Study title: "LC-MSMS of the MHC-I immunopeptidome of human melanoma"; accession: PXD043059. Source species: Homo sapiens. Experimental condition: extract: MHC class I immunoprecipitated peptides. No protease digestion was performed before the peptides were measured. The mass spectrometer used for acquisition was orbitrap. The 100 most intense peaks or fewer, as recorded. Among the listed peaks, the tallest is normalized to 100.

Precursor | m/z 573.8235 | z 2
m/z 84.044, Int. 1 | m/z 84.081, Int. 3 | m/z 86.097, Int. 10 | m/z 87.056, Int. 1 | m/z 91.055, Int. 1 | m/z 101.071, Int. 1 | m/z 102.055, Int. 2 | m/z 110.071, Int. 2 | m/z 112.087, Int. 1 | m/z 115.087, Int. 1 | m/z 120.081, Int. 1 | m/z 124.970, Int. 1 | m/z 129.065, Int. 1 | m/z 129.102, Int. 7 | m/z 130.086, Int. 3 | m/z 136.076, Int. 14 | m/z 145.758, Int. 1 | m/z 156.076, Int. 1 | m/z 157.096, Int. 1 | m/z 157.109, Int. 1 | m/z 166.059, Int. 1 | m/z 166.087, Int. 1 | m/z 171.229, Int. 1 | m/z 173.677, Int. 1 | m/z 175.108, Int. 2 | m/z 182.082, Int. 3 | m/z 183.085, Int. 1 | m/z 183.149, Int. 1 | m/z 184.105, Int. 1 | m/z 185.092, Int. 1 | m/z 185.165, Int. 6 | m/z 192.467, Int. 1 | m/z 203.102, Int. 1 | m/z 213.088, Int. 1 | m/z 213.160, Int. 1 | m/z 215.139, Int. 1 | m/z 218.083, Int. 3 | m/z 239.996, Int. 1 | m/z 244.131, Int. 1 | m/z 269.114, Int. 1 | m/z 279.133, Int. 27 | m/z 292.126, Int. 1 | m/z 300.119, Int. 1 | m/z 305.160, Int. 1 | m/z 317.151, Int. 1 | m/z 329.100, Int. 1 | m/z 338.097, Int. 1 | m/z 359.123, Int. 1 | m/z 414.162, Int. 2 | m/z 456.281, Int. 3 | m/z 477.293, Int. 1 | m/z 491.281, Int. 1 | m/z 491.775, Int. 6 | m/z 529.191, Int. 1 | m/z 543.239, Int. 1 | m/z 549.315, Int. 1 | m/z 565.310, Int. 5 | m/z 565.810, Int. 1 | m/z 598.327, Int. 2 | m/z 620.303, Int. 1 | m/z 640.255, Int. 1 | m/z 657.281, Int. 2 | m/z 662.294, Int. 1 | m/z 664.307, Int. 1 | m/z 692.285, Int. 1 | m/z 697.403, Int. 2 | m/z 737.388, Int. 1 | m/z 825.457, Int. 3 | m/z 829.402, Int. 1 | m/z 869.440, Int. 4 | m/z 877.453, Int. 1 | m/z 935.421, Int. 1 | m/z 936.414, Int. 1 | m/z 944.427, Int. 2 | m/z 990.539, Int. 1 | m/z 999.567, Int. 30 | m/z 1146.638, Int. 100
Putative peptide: RIAQEVQRF - 90%
Mass error: +1.7 ppm | Cleavages seen: 6 of 8 | Protein: Negative elongation factor C/D (NELFCD, Q8IXH7) | Taxon: Homo sapiens | Neutral mass: 1145.632 Da | Residues whose order the peaks leave open: A3-E5
Fragment matches: 166.087 is y1 | 549.315 is y4 | 877.453 is y7 | 990.539 is y8 | 598.327 is b5 | 697.403 is b6 | 825.457 is b7 | 491.281 is b8(2+) | 305.160 is y2-17 | 565.310 is precursor-17(2+) | 1146.638 is precursor | 84.044 is imm(E-18) | 86.097 is imm(L/I) | 101.071 is imm(Q) | 102.055 is imm(E) | 112.087 is imm(R-17) | 120.081 is imm(F) | 565.810 is precursor-17(2+) iso1